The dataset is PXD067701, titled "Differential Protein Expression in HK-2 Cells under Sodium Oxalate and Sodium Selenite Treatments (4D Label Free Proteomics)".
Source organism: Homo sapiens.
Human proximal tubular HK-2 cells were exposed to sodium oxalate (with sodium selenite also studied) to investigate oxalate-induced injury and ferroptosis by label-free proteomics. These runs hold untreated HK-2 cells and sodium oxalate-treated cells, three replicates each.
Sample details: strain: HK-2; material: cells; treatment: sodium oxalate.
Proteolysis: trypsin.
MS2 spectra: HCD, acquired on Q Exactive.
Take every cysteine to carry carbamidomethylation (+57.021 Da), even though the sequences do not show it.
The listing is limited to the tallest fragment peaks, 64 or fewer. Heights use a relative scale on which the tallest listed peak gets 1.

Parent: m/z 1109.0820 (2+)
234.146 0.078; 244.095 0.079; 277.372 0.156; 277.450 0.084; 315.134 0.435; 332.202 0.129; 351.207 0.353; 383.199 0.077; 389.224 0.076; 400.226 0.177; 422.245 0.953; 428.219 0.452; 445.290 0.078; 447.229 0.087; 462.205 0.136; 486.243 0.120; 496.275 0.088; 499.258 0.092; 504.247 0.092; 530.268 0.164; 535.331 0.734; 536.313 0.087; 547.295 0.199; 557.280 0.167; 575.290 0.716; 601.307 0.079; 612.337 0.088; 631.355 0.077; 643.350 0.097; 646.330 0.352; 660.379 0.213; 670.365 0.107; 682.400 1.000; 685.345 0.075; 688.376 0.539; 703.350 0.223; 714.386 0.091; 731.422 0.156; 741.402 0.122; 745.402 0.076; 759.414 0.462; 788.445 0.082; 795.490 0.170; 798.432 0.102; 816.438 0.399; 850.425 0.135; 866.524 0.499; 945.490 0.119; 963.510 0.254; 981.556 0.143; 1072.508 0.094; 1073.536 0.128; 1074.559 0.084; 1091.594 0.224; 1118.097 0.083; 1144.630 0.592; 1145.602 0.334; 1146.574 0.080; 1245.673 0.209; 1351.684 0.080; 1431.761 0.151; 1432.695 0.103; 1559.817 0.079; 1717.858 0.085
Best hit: TPTSLSAQWTPPNVQLTGYR
Confidence in the match: 60%
Annotated peaks:
234.146 0.078 [?]; 244.095 0.079 [?]; 277.372 0.156 [?]; 277.450 0.084 [?]; 315.134 0.435 [?]; 332.202 0.129 [?]; 351.207 0.353 [?]; 383.199 0.077 [?]; 389.224 0.076 [?]; 400.226 0.177 [?]; 422.245 0.953 [?]; 428.219 0.452 [?]; 445.290 0.078 [?]; 447.229 0.087 [?]; 462.205 0.136 [?]; 486.243 0.120 [?]; 496.275 0.088 [?]; 499.258 0.092 [?]; 504.247 0.092 [?]; 530.268 0.164 [?]; 535.331 0.734 [?]; 536.313 0.087 [?]; 547.295 0.199 [?]; 557.280 0.167 [?]; 575.290 0.716 [?]; 601.307 0.079 [?]; 612.337 0.088 [?]; 631.355 0.077 [?]; 643.350 0.097 [?]; 646.330 0.352 [?]; 660.379 0.213 [?]; 670.365 0.107 [?]; 682.400 1.000 [?]; 685.345 0.075 [?]; 688.376 0.539 [?]; 703.350 0.223 [?]; 714.386 0.091 [?]; 731.422 0.156 [?]; 741.402 0.122 [?]; 745.402 0.076 [?]; 759.414 0.462 [?]; 788.445 0.082 [?]; 795.490 0.170 [?]; 798.432 0.102 [?]; 816.438 0.399 [?]; 850.425 0.135 [y15-H2O^2]; 866.524 0.499 [?]; 945.490 0.119 [?]; 963.510 0.254 [?]; 981.556 0.143 [?]; 1072.508 0.094 [?]; 1073.536 0.128 [b10]; 1074.559 0.084 [?]; 1091.594 0.224 [?]; 1118.097 0.083 [?]; 1144.630 0.592 [y10]; 1145.602 0.334 [?]; 1146.574 0.080 [?]; 1245.673 0.209 [y11]; 1351.684 0.080 [?]; 1431.761 0.151 [y12]; 1432.695 0.103 [?]; 1559.817 0.079 [y13]; 1717.858 0.085 [y15]